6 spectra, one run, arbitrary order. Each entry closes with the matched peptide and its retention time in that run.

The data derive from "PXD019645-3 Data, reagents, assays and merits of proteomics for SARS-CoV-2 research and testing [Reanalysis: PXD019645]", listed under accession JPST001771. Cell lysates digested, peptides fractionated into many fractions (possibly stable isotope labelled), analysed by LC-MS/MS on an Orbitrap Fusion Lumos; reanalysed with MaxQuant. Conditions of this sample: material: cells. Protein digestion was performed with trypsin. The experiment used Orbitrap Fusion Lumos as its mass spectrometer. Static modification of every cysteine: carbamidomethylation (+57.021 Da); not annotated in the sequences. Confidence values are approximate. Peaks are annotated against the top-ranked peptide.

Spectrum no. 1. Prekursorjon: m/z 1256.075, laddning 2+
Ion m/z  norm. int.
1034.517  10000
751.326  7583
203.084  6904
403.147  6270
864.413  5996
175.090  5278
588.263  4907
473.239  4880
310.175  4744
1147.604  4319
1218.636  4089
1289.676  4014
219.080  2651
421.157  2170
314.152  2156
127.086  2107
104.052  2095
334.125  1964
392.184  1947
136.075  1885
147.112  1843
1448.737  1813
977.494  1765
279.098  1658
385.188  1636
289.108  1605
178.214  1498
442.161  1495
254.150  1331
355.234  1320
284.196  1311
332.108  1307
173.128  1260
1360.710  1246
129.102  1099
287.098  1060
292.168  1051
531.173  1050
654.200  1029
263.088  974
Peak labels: 147.112 [y1+ +K]; 310.175 [y2+ +Y]; 473.239 [y3+ +Y]; 588.263 [y4+ +D]; 751.326 [y5+ +Y]; 864.413 [y6+ +L]; 977.494 [y7+ +L]; 1034.517 [y8+ +G]; 1147.604 [y9+ +L]; 1218.636 [y10+ +A]; 1289.676 [y11+ +A]; 1360.710 [y12+ +A]; 203.084 [b2+ +AM]; 334.125 [b3+ +M]; 421.157 [b4+ +S]; 129.102 [y1-H2O+]; 403.147 [b4-H2O+]; 175.090 [a2+]; 219.080 [int. MS]; 263.088 [int. MM]; 279.098 [int. YD]; 284.196 [int. LGL]; 287.098 [int. NGD]; 332.108 [int. EDS]; 355.234 [int. ALGL]; 442.161 [int. YDY]; 104.052 [immonium M]; 136.075 [immonium Y]
Proposed sequence: AMMSINGDEDSAAALGLLYDYYK
ID confidence: 99%
RT: 16.4 min

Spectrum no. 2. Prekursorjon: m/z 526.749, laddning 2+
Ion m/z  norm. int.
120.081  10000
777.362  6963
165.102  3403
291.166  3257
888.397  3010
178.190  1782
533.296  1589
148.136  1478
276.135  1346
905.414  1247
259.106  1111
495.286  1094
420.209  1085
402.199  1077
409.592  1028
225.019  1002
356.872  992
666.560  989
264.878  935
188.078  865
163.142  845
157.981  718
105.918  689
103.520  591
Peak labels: 291.166 [y3+ +SGK]; 420.209 [y4+ +E]; 533.296 [y5+ +L]; 777.362 [y7+ +DE]; 905.414 [y8+ +Q]; 276.135 [b2+ +FQ]; 402.199 [y4-H2O+]; 888.397 [y8-NH3+]; 259.106 [b2-NH3+]; 120.081 [immonium F]
Proposed sequence: FQDELESGK
ID confidence: 99%
RT: 5.8 min

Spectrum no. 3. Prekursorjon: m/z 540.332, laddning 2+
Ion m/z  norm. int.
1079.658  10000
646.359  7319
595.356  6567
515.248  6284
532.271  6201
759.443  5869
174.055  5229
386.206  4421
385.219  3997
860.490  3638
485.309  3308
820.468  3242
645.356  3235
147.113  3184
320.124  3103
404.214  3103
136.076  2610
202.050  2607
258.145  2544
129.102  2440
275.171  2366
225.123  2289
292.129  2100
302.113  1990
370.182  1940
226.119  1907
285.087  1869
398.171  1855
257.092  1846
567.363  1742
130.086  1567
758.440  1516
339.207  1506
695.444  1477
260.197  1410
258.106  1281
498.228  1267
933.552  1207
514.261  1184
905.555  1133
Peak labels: 147.113 [y1+ +K]; 260.197 [y2+ +L]; 485.309 [y4+ +PQ]; 695.444 [y6+ +PI]; 385.219 [b3+ +RLD]; 595.356 [b5+ +PI]; 820.468 [b7+ +PQ]; 933.552 [b8+ +L]; 129.102 [y1-H2O+]; 130.086 [y1-NH3+]; 567.363 [a5+]; 905.555 [a8+]; 1079.658 [p+]
Proposed sequence: RLDPIPQLK
ID confidence: 99%
RT: 7.8 min

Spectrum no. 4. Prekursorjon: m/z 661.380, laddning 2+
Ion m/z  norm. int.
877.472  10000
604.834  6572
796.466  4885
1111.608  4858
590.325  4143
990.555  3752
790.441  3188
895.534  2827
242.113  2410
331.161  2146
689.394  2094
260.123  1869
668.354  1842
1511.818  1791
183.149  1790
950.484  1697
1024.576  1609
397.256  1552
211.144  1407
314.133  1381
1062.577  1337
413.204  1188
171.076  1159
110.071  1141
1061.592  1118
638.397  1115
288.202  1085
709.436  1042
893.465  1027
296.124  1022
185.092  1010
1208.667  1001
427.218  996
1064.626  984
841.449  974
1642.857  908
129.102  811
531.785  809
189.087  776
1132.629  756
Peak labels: 397.256 [y3+ +HLK]; 638.397 [y5+ +LQ]; 709.436 [y6+ +A]; 796.466 [y7+ +S]; 895.534 [y8+ +V]; 1024.576 [y9+ +E]; 1111.608 [y10+ +S]; 1208.667 [y11+ +P]; 604.834 [y11++]; 211.144 [b2+ +LP]; 427.218 [b4+ +SE]; 531.785 [b10++]; 129.102 [y1-H2O+]; 183.149 [a2+]; 185.092 [int. PS]; 296.124 [int. PSE-H2O]; 314.133 [int. PSE]; 413.204 [int. PSEV]; 110.071 [immonium H]
Proposed sequence: LPSEVSALQHLK
ID confidence: 99%
RT: 8.7 min

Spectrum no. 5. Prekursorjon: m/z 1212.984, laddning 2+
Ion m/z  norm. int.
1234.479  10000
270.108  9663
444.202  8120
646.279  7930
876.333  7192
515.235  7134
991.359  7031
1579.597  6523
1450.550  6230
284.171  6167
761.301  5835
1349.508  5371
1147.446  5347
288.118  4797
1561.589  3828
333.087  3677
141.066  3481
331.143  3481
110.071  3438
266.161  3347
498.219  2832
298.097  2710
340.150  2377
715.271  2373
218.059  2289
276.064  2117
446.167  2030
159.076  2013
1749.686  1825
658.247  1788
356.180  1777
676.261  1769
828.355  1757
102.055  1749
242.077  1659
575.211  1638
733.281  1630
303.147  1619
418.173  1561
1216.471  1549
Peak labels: 284.171 [y2+ +HK]; 444.202 [y3+ +C]; 515.235 [y4+ +A]; 646.279 [y5+ +M]; 761.301 [y6+ +D]; 876.333 [y7+ +D]; 991.359 [y8+ +D]; 1147.446 [y10+ +GV]; 1234.479 [y11+ +S]; 1349.508 [y12+ +D]; 1450.550 [y13+ +T]; 1579.597 [y14+ +E]; 159.076 [b2+ +GT]; 288.118 [b3+ +E]; 676.261 [b6+ +LDC]; 733.281 [b7+ +G]; 266.161 [y2-H2O+]; 1216.471 [y11-H2O+]; 1561.589 [y14-H2O+]; 141.066 [b2-H2O+]; 270.108 [b3-H2O+]; 498.219 [b5-H2O+]; 658.247 [b6-H2O+]; 715.271 [b7-H2O+]; 828.355 [b8-H2O+]; 218.059 [int. CG]; 276.064 [int. DC]; 298.097 [int. CH]; 331.143 [int. CGI]; 333.087 [int. DCG]; 446.167 [int. LDCG]; 102.055 [immonium E]; 110.071 [immonium H]
Proposed sequence: GTELDCGIETDSGVDDDMACHK
ID confidence: 99%
RT: 8.3 min

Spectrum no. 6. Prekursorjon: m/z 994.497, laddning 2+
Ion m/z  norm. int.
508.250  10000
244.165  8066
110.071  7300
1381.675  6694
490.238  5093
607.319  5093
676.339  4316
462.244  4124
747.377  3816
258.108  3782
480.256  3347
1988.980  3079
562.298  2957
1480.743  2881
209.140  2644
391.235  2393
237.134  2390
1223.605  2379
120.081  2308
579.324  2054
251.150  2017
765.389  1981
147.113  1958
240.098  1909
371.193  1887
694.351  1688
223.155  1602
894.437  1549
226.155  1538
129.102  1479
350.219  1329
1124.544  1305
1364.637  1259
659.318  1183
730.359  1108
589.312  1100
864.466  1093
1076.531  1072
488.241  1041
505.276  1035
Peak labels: 147.113 [y1+ +K]; 244.165 [y2+ +P]; 391.235 [y3+ +F]; 505.276 [y4+ +N]; 562.298 [y5+ +G]; 676.339 [y6+ +N]; 747.377 [y7+ +A]; 1124.544 [y10+ +ETF]; 1223.605 [y11+ +V]; 1381.675 [y13+ +SA]; 1480.743 [y14+ +V]; 258.108 [b2+ +EQ]; 371.193 [b3+ +L]; 508.250 [b4+ +H]; 607.319 [b5+ +V]; 694.351 [b6+ +S]; 765.389 [b7+ +A]; 129.102 [y1-H2O+]; 226.155 [y2-H2O+]; 659.318 [y6-NH3+]; 1364.637 [y13-NH3+]; 240.098 [b2-H2O+]; 490.238 [b4-H2O+]; 589.312 [b5-H2O+]; 1076.531 [b10-H2O+]; 480.256 [a4+]; 579.324 [a5+]; 209.140 [int. HV-CO]; 223.155 [int. LH-CO]; 237.134 [int. HV]; 251.150 [int. LH]; 350.219 [int. LHV]; 110.071 [immonium H]; 120.081 [immonium F]
Proposed sequence: EQLHVSAVETFANGNFPK
ID confidence: 99%
RT: 10.9 min